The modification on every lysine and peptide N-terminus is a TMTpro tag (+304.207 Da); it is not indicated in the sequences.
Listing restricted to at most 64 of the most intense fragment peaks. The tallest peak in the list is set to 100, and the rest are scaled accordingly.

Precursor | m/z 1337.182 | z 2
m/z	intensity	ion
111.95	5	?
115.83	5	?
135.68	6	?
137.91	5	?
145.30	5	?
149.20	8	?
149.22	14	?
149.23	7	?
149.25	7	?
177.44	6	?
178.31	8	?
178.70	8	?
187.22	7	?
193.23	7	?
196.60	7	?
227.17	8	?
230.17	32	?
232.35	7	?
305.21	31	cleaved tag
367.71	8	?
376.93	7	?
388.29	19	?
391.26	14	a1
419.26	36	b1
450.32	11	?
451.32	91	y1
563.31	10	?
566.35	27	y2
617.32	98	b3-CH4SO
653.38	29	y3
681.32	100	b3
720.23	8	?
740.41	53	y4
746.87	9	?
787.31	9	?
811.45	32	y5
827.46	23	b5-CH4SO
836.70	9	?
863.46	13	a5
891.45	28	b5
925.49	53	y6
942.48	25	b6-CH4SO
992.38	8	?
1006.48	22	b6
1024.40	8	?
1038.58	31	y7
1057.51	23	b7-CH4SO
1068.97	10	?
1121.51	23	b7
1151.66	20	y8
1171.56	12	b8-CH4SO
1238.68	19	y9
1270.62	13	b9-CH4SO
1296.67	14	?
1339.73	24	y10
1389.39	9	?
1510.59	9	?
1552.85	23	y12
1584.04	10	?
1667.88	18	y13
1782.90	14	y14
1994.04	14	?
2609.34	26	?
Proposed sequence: NM[Oxidation]DPLN[Deamidated]DNVTSLLNASSDK [0.99]
Theoretical neutral mass: 2672.3460 Da
Share of listed intensity explained: 72%
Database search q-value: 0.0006
Protein's organism: Mus musculus
Neutral mass: 2672.349 Da
Order not shown by the fragments: M2-D3, P4-L5, N8-V9

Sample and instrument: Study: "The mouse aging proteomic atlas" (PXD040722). The sample derives from Mus musculus. Protein digestion was performed with trypsin. Acquisition was done on Orbitrap Fusion Lumos.